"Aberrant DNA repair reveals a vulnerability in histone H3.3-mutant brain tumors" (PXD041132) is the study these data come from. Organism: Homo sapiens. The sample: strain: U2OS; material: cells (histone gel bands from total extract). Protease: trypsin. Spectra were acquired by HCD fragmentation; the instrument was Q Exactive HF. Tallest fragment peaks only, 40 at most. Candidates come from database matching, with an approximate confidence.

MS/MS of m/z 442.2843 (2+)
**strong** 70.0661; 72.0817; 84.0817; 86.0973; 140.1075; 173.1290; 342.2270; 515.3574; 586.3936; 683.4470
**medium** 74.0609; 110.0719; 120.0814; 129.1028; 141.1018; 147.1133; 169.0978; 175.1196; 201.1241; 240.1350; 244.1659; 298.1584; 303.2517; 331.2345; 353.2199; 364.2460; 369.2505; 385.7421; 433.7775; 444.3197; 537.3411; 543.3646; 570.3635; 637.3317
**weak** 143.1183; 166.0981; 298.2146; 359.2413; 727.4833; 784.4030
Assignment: ISPAALK(prop)K
Assignment confidence: very likely
Calculated mass: 882.5539 Da
Precursor mass error: +0.2 ppm
Intensity explained: 72%
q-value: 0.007
Source protein: Pyrroline-5-carboxylate reductase 2 (PYCR2, Q96C36)
Position in protein: 277-284
Measured neutral mass: 882.554 Da
Stretches of unproven order: none
Annotation: y1 147.1133 | y2 331.2345 | y3 444.3197 | y4 515.3574 | y5 586.3936 | y6 683.4470 | y6(2+) 342.2270 | y7(2+) 385.7421 | b2 201.1241 | y1-H2O 129.1028 | a2 173.1290 | int PA-CO 141.1018 | int PA 169.0978 | int PAA 240.1350 | int LK(prop) 298.2146 | int PAAL 353.2199 | int ALK(prop) 369.2505 | int PAALK(prop) 537.3411 | imm. P 70.0661 | imm. K-NH3 84.0817 | imm. L/I 86.0973